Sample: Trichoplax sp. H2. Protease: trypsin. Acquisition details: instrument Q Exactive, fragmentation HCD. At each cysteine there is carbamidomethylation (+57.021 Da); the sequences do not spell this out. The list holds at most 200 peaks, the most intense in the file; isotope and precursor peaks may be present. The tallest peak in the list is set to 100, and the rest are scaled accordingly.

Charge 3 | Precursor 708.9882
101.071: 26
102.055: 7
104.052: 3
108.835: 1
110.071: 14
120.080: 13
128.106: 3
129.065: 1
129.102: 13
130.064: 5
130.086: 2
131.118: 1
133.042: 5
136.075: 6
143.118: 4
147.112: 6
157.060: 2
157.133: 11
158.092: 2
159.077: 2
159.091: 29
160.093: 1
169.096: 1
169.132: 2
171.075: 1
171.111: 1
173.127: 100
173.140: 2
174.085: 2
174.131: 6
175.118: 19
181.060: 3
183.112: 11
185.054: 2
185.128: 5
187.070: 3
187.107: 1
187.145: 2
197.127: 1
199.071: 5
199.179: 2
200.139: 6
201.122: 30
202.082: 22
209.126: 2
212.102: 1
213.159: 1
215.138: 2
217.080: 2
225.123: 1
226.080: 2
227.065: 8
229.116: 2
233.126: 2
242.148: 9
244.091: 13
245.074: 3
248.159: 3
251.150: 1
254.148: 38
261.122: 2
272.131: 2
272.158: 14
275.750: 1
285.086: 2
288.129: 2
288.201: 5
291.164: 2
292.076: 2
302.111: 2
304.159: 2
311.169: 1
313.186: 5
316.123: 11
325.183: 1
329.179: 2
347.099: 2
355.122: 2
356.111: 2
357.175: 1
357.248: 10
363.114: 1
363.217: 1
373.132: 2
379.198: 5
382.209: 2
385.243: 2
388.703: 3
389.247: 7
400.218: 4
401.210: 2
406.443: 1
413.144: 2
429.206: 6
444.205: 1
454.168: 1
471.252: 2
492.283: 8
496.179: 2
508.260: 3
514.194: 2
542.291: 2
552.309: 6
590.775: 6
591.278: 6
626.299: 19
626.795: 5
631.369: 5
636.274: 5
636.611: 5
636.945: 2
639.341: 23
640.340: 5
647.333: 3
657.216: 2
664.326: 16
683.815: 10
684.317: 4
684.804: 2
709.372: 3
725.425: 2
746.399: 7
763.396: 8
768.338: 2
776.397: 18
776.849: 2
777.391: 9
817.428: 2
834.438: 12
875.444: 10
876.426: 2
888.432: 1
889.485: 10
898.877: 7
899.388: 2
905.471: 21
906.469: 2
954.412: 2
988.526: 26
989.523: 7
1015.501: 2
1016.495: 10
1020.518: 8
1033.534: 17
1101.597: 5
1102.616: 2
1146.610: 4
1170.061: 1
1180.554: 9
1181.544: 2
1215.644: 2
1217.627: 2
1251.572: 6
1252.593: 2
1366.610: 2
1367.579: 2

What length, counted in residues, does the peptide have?
A total of 17 residues.

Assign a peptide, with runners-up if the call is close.
SLQDEWDACMLHSYTLR (prob. 99%)

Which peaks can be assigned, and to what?
mz,ion
173.127,a2
201.122,b2
159.091,imm(W)
101.071,imm(Q)
639.341,y5
626.299,y10^2
175.118,y1
776.397,y6
110.071,imm(H)
244.091,internal QD
183.112,b2-H2O
889.485,y7
683.815,y11^2
242.148,internal LQ
1180.554,y9
1020.518,y8
227.065,internal DE-H2O
389.247,y3
102.055,imm(E)
898.877,y14^2
136.075,imm(Y)
590.775,y9^2
174.131,a2 isotope
591.278,y9^2 isotope
552.309,y4
1251.572,y10
288.201,y2
133.042,imm(C(cam))
640.340,y5 isotope
626.795,y10^2 isotope
684.317,y11^2 isotope
245.074,internal DE
104.052,imm(M)
187.070,internal DA
388.703,y6^2
329.179,b3
373.132,internal QDE
347.099,internal DAC
302.111,internal WD
215.138,internal TL
776.849,y12^2
954.412,y15-NH3^2
158.092,y1-NH3
1366.610,y11
217.080,internal DE-CO
768.338,y12-NH3^2
292.076,internal CM
355.122,internal QDE-H2O
363.114,internal ACM
160.093,imm(W) isotope
251.150,internal LH
197.127,internal TL-H2O
311.169,b3-H2O
357.175,internal LQD
444.205,b4
Likely co-fragmented peptide: ISAIQAAVGDLMTK (2+), giving y1 147.112, y2 248.159, b3 272.158, y3 379.198, b4 385.243, y4 492.283, y6 664.326, y7 763.396, y9 905.471, y11 1146.610